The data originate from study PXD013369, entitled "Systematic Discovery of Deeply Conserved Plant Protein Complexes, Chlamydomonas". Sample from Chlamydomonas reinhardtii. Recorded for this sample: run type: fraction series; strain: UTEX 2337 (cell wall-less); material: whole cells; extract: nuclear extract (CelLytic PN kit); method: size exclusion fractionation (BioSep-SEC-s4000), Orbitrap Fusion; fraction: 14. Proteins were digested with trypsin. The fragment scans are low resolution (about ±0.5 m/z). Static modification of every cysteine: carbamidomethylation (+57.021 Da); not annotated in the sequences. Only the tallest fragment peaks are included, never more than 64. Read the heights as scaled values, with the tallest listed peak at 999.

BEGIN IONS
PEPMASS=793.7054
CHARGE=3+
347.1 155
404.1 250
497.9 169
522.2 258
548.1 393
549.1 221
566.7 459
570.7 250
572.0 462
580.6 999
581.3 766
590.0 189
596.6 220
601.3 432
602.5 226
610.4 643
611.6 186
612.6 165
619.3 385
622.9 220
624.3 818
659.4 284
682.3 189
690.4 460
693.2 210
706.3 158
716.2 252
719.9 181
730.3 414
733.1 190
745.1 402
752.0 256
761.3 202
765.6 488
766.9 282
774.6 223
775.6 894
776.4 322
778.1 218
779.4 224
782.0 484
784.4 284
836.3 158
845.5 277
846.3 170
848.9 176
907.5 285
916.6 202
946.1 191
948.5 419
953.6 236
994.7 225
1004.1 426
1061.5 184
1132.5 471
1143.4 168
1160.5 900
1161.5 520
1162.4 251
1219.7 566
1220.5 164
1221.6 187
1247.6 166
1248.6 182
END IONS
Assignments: 347.1 y3+ +TAR; 404.1 y4+ +G; 548.1 y6+ +GS; 619.3 y7+ +A; 690.4 y8+ +A; 1160.5 y13+; 580.6 y13++; 1247.6 y14+ +S; 624.3 y14++; 766.9 y17++ +TLA; 1061.5 b11+; 1132.5 b12+ +A; 566.7 b12++; 1219.7 b13+ +S; 610.4 b13++; 745.1 b16++ +PDG; 845.5 b18++ +NS; 916.6 b20++ +AA; 907.5 b20-H2O++; 716.2 b15++ or y16++; 948.5 y11+ or b10+; 1161.5 y13+ iso1; 1220.5 b13+ iso1
Putative peptide: KTADGETSGTLASPDGNSAAGSGTAR (0.99)
PTMs: none | Bond coverage: 10 of 25 | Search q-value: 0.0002 | Protein: Protein kinase domain-containing protein (CHLRE_07g337300v5, A0A2K3DKA8) | Protein's organism: Chlamydomonas reinhardtii | Measured neutral mass: 2378.094 Da | Residues the ladder does not order: K1-G9, T10-L11, P14-G16, N17-S18, G21-S22, T24-R26